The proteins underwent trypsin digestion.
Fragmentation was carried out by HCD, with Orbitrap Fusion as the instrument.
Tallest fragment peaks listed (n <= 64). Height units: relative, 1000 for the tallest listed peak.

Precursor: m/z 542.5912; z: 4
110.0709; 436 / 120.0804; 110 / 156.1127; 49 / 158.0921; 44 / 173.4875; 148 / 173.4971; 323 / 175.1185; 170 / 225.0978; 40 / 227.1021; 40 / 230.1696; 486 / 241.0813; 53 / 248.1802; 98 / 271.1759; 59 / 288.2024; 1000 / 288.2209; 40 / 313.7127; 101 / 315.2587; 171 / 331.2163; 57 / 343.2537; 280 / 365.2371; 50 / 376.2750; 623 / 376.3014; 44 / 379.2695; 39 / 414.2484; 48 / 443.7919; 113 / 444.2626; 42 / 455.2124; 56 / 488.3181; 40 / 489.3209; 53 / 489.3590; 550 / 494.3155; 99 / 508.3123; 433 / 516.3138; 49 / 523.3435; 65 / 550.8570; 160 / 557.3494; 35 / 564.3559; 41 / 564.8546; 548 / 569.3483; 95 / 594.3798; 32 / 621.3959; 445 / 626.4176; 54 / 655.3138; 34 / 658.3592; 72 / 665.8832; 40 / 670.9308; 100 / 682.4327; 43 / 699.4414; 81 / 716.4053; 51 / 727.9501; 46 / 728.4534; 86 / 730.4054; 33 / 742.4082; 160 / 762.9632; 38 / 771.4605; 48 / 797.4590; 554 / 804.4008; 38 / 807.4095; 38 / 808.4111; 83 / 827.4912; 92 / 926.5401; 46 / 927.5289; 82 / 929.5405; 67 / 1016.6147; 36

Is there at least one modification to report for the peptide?
Yes, the peptide carries a TMT 6/10/11-plex tag on the N-terminus, a TMT 6/10/11-plex tag on K1 and a TMT 6/10/11-plex tag on K14.

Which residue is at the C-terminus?
Lysine, K.

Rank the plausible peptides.
(+229.16)-K(+229.16)GLEELLVGGSHLK(+229.16)
Confidence: near certain

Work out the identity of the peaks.
y1 376.2750; y2 489.3590; y3 626.4176; y3++ 313.7127; y6 827.4912; y6++ 414.2484; b3++ 379.2695; b4++ 443.7919; b5++ 508.3123; b6++ 564.8546; b7++ 621.3959; b8++ 670.9308; b9++ 699.4414; b10++ 727.9501; b11++ 771.4605; internal-SH 225.0978; imm. H 110.0709; tag ion 230.1696

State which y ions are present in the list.
y1, y2, y3 and y6.

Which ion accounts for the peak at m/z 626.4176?
Peak m/z 626.4176 -> y3: the last 3 residues (HLK), charge 1+.